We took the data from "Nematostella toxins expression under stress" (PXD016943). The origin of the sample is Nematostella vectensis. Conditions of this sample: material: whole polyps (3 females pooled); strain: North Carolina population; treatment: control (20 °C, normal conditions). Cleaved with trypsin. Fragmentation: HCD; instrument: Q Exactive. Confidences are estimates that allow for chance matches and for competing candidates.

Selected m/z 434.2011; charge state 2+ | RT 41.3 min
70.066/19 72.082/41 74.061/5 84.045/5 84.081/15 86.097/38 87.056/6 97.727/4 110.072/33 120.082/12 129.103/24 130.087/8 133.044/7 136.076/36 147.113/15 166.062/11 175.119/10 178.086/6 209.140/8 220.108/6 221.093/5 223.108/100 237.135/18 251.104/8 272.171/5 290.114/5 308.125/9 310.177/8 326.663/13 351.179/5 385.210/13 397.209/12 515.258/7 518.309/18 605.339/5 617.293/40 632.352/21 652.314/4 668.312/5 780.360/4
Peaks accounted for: 84.081 immonium K-NH3; 129.103 y1-H2O; 130.087 y1-NH3; 136.076 immonium Y; 147.113 y1; 223.108 a2; 251.104 b2; 290.114 b3-H2O; 308.125 b3; 310.177 y2; 397.209 y3; 617.293 y5; 780.360 y6
What it could be:
1) SYGYSYK (confident)
PTMs: none
Precursor mass error: +7.6 ppm
Explained intensity: 46%
Protein match: Gelsolin-like domain-containing protein (NEMVEDRAFT_v1g177729, A7RGU9)
Organism: Nematostella vectensis
Measured neutral mass: 866.388 Da